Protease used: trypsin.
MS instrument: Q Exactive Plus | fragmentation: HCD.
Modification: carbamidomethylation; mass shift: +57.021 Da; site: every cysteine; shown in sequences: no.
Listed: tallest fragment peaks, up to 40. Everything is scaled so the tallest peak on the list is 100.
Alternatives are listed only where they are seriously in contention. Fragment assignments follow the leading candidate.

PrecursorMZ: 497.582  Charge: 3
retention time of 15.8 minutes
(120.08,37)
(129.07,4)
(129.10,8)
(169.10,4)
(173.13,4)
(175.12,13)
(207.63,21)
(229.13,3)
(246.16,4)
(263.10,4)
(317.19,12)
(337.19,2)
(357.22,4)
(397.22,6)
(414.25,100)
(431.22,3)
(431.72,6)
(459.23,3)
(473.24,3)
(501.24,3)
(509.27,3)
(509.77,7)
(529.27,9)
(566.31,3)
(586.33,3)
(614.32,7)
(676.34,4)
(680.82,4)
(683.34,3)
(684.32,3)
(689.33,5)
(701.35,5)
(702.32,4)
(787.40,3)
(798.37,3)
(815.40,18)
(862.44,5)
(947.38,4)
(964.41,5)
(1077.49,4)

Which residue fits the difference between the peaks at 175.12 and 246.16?
Peak-to-peak difference 71.04; matches alanine (A), residue mass 71.04.

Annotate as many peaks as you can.
175.12 -> y1, 246.16 -> y2, 317.19 -> y3, 414.25 -> y4, 207.63 -> y4^2+, 529.27 -> y5, 676.34 -> y6, 689.33 -> y12^2+, 357.22 -> b3, 614.32 -> b5, 701.35 -> b6, 815.40 -> b7, 1077.49 -> b9, 229.13 -> y2-NH3, 397.22 -> y4-NH3, 680.82 -> y12-NH3^2+, 683.34 -> b6-H2O, 684.32 -> b6-NH3, 798.37 -> b7-NH3, 173.13 -> a2, 586.33 -> a5, 787.40 -> a7, 169.10 -> int PA, 263.10 -> int FD, 501.24 -> int SRQE, 120.08 -> F immonium

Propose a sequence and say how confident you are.
ISRQESNFDPAAR (0.99)